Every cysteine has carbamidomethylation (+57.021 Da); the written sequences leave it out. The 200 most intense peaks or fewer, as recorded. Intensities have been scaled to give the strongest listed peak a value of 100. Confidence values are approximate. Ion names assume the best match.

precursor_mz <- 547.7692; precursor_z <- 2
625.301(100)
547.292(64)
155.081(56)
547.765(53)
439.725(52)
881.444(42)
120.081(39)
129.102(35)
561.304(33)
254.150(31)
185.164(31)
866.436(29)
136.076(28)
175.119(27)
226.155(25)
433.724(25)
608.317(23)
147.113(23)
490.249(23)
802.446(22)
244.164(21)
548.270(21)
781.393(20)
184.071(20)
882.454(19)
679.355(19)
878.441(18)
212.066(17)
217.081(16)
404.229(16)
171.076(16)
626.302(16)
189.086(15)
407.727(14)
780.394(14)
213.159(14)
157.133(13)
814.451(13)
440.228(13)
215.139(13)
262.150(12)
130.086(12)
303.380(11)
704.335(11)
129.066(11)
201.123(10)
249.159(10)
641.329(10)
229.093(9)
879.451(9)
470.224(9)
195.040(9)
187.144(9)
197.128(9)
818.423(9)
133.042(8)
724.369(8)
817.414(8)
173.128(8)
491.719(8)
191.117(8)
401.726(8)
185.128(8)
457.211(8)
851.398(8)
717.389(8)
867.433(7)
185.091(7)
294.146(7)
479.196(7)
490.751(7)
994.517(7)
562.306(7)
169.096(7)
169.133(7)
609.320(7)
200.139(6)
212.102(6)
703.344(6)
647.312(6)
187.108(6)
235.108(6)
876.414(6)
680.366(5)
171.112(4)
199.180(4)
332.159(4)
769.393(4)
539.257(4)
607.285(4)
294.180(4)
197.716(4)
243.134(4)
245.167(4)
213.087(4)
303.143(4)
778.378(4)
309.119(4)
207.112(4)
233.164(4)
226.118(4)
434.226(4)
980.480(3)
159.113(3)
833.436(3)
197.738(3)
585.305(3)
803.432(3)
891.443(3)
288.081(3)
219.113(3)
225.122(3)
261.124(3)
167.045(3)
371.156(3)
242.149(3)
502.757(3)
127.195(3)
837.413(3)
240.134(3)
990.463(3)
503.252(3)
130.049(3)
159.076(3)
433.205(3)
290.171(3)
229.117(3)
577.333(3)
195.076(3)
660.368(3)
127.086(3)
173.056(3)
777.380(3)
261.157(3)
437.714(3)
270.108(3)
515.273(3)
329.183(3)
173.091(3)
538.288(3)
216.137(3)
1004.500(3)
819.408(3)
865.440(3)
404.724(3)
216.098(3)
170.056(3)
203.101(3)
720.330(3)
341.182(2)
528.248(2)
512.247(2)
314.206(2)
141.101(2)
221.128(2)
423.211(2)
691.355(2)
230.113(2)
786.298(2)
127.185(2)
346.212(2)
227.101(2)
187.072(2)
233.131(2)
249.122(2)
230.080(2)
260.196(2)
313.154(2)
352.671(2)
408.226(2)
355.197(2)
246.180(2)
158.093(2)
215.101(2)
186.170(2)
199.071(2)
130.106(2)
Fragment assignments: 147.113 (y1), 294.146 (y2), 457.211 (y3), 528.248 (y4), 625.301 (y5), 313.154 (y5++), 724.369 (y6), 781.393 (y7), 878.441 (y8), 439.725 (y8++), 217.081 (b2), 371.156 (b4), 470.224 (b5), 129.102 (y1-H2O), 130.086 (y1-NH3), 561.304 (y5-CH4SO), 660.368 (y6-CH4SO), 717.389 (y7-CH4SO), 407.727 (y8-CH4SO++), 199.071 (b2-H2O), 189.086 (a2), 547.765 (p++), 254.150 (int. PGV), 270.108 (int. DPG), 332.159 (int. PAY), 479.196 (int. PAYM[+15.9949]), 585.305 (int. PGVPAY), 136.076 (imm Y), 130.106 (y1-H2O M+1), 408.226 (y8-CH4SO++ M+1), 440.228 (y8++ M+1), 548.270 (p++ M+1), 562.306 (y5-CH4SO M+1), 626.302 (y5 M+1), 879.451 (y8 M+1)
Hits:
- TDPGVPAYM[+15.9949]K | 0.90
Error: +11.4 ppm
Cleavages seen: 8 of 9
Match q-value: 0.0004

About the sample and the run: Enzyme: trypsin. Fragmented using HCD.